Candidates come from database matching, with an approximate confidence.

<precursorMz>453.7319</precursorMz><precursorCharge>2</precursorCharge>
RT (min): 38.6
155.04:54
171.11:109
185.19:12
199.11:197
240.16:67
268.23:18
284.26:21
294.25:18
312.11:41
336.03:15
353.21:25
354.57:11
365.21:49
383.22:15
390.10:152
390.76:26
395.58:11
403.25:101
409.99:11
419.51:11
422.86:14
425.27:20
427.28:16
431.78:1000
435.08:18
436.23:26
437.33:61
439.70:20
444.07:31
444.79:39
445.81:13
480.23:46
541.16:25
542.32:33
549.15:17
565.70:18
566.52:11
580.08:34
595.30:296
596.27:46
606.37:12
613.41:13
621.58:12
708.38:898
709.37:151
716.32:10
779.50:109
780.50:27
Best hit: (+26)-TALDDAFK
Conf.: more likely than not
Assignments:
171.11 → a2
199.11 → b2
284.26 → a3
312.11 → b3
365.21 → y3
390.10 → y7(2+)
444.79 → prec-H2O(2+)
480.23 → y4
542.32 → b5
595.30 → y5
708.38 → y6
709.37 → y6 13C
779.50 → y7
780.50 → y7 13C

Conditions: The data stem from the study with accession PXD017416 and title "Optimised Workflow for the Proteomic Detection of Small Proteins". The analysed material came from Bacillus subtilis subsp. subtilis str. 168. Sample conditions: strain: 168 trp+; material: cells (intracellular proteins); extract: Lys-C digest; method: LTQ Orbitrap Elite, CID. Fragmentation = CID. Fragment tolerance: 0.5 m/z.